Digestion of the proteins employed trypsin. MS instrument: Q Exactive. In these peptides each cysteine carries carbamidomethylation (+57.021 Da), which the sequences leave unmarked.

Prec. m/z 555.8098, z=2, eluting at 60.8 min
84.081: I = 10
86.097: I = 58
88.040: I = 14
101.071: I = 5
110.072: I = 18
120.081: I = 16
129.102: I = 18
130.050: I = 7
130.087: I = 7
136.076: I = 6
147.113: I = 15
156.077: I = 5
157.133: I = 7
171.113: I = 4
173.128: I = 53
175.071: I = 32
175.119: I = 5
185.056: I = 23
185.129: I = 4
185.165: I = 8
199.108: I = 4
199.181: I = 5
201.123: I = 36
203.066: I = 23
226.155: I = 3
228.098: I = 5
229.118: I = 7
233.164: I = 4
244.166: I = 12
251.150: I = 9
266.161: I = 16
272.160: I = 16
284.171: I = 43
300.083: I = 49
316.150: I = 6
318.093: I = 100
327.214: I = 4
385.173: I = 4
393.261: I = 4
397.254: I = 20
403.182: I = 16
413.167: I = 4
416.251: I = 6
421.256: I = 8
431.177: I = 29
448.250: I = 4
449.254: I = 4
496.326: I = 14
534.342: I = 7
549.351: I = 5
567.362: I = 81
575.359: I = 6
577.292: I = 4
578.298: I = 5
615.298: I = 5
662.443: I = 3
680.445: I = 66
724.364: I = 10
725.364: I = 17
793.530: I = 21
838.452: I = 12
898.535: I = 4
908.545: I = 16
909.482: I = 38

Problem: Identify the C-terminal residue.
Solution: K, lysine.

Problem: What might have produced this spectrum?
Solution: DSDLIAVLHK (prob. 0.99)

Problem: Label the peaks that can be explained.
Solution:
imm K-NH3: 84.08
imm L/I: 86.10
a1+: 88.04
imm H: 110.07
y1-H2O+: 129.10
y1-NH3+: 130.09
y1+: 147.11
int IA-CO: 157.13
int AV: 171.11
a2+: 175.07
b2-H2O+: 185.06
int IA: 185.13
b2+: 203.07
int DL: 229.12
int LH: 251.15
y2-H2O+: 266.16
y2+: 284.17
b3-H2O+: 300.08
int SDL: 316.15
b3+: 318.09
y3+: 397.25
a4+: 403.18
b4-H2O+: 413.17
int AVLH: 421.26
b4+: 431.18
y4+: 496.33
y5+: 567.36
b6+: 615.30
y6+: 680.45
y7+: 793.53
Another precursor seems to contribute: TVALFESSVR/2 at m/z 554.80, with y1+ 175.12, b2+ 201.12, b3+ 272.16, y4+ 448.25, y5+ 577.29, y6+ 724.36